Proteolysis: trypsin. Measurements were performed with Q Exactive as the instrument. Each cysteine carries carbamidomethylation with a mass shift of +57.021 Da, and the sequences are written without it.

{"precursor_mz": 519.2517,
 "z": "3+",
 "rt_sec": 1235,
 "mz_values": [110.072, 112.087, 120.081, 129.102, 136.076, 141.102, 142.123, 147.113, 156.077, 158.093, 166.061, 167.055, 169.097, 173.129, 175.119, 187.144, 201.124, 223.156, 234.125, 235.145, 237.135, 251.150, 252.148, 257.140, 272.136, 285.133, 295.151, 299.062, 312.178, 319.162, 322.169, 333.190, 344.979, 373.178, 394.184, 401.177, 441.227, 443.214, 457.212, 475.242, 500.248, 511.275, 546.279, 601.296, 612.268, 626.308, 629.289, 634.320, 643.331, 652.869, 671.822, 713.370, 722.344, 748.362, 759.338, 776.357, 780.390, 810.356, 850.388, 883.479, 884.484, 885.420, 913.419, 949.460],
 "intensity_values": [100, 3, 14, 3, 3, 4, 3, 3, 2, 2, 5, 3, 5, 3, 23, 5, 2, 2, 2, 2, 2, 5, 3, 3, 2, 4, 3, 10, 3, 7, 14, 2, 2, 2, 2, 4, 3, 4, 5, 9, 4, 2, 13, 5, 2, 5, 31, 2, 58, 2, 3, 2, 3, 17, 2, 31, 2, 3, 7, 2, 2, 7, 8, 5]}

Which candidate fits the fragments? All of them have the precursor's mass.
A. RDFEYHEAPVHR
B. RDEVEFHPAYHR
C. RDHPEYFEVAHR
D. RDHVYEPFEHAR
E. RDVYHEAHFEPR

B, that is, RDEVEFHPAYHR. Looking at matched b and y ions, we get 3 for A, 14 for B, 3 for C, 4 for D and 4 for E.

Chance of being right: 99%
Fragment ions:
110.072	Imm-H
112.087	Imm-R-NH3
120.081	Imm-F
136.076	Imm-Y
141.102	internal PA-CO
158.093	y1-NH3
169.097	internal PA
175.119	y1
257.140	internal FH-CO
272.136	b2
285.133	internal FH
295.151	y2-NH3
312.178	y2
322.169	y5++
401.177	b3
457.212	b7++
475.242	y3
500.248	b4
546.279	y4
601.296	a5
612.268	b5-NH3
626.308	y5-NH3
629.289	b5
643.331	y5
748.362	a6
759.338	b6-NH3
776.357	b6
780.390	y6
885.420	a7
913.419	b7